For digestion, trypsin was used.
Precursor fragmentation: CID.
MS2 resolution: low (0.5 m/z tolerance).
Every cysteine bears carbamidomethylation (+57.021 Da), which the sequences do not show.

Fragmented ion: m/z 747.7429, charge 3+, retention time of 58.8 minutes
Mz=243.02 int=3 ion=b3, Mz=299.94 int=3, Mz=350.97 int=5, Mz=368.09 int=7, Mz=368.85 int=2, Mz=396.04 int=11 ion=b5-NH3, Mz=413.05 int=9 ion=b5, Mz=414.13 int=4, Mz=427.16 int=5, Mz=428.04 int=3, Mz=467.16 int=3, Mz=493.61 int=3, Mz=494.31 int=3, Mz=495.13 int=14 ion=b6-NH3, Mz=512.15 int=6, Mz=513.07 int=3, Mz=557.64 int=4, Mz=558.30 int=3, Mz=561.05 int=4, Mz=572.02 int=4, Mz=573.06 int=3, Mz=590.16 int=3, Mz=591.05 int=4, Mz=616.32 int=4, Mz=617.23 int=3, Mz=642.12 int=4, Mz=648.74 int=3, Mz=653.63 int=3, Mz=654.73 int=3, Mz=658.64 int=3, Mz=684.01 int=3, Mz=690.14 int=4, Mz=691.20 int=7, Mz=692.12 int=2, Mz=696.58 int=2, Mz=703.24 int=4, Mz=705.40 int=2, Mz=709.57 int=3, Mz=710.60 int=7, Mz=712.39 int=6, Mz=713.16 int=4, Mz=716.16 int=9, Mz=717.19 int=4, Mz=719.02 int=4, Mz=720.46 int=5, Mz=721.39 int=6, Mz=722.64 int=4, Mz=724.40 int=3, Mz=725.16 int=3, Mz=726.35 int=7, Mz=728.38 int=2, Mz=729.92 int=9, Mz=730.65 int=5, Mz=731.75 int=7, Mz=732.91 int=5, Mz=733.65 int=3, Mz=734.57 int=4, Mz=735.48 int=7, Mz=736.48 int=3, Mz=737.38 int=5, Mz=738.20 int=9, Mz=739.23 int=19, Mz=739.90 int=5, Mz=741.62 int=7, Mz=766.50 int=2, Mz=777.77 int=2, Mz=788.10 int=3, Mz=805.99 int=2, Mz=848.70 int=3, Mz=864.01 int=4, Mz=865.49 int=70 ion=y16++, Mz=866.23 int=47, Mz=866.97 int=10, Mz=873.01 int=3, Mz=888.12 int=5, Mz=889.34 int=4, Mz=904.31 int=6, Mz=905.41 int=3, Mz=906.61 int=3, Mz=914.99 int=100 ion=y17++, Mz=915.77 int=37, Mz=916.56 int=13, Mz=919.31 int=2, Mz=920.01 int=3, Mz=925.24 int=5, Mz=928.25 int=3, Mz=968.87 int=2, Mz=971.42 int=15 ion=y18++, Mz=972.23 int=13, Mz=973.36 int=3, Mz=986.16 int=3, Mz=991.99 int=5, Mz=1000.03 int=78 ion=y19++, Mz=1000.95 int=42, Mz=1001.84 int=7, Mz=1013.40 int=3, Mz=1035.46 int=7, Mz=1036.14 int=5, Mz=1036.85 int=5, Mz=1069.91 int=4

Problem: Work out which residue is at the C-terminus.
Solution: Lysine, written K.

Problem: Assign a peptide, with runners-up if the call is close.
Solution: NGAGLVPYELLKPTSEPGVTAK 99%